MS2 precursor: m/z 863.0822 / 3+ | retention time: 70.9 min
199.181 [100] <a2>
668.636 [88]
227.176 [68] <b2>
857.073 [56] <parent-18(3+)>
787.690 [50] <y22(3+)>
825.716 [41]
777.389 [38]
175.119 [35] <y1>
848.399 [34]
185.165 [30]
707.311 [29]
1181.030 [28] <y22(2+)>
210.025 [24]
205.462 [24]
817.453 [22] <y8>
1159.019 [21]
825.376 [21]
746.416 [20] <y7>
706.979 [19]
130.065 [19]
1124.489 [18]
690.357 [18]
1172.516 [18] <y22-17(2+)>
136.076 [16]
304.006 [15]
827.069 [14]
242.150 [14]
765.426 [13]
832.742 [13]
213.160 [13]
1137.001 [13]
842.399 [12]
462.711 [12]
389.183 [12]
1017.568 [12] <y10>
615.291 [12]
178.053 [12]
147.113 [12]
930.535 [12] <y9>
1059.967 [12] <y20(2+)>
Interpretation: LILEDC(+57.02)GITATGC(+57.02)QSLASALVSNR + a potassium ion in place of a proton (+37.956 Da) (site open) - 0.40

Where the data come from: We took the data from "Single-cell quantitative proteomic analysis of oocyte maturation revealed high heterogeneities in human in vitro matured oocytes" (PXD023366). The origin of the sample is Homo sapiens. Single-cell label-free proteomics compared human oocytes at the germinal vesicle (immature) stage with metaphase II oocytes matured in vitro or in vivo, to describe protein changes during maturation and heterogeneity of in vitro matured oocytes. Several oocytes were often taken from the same donor. Recorded for this sample: material: oocyte (single cell); time: metaphase II; treatment: in vivo maturation. The peptides result from digestion with trypsin. Fragmentation was carried out by HCD, with Q Exactive HF as the instrument.